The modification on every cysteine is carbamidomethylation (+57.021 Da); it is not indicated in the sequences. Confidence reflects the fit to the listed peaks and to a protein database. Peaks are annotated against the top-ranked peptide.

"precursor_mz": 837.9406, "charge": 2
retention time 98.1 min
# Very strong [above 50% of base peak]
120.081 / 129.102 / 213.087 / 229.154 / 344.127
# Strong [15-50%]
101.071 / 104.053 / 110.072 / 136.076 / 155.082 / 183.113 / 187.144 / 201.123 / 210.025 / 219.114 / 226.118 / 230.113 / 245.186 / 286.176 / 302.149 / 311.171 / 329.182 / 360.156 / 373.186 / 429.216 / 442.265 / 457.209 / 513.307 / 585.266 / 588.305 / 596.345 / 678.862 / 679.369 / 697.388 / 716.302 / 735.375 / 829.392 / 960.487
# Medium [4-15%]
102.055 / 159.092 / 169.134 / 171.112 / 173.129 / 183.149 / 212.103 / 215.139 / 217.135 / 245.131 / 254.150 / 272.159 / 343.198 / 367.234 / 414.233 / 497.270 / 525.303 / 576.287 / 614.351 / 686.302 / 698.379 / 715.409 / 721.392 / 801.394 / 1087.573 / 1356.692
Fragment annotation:
- 245.186: y2
- 588.305: y5
- 735.375: y6
- 960.487: y8
- 201.123: b2
- 329.182: b3
- 442.265: b4
- 513.307: b5
- 614.351: b6
- 1087.573: b10
- 183.113: b2-H2O
- 311.171: b3-H2O
- 596.345: b6-H2O
- 697.388: b7-H2O
- 698.379: b7-NH3
- 173.129: a2
- 286.176: internal-IAT
- 343.198: internal-TQI
- 344.127: internal-PDM
- 360.156: internal-FPD
- 373.186: internal-PQF
- 414.233: internal-TQIA
- 457.209: internal-PDMI
- 585.266: internal-PQFPD
- 716.302: internal-PQFPDM
- 101.071: immonium Q
- 104.053: immonium M
- 120.081: immonium F
Sequence: VTQIATTPQFPDMIL - 99%
Formula: C76H123N17O23S | Theoretical neutral mass: 1673.8698 Da | Error: -1.9 ppm | Matched intensity: 49% | Backbone bonds with an ion: 9 of 14 | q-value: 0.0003 | Neutral mass: 1673.867 Da

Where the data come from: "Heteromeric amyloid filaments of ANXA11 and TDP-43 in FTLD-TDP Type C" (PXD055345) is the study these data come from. The analysed material came from Homo sapiens. Sample conditions: material: prefrontal cortex, sarkosyl-insoluble filament extract; clinical group: FTLD-TDP type C; extract: sarkosyl-insoluble, chymotrypsin digest; fraction: 1. Protease for the digest: chymotrypsin. Spectra were acquired by HCD fragmentation; the instrument was Q Exactive Plus.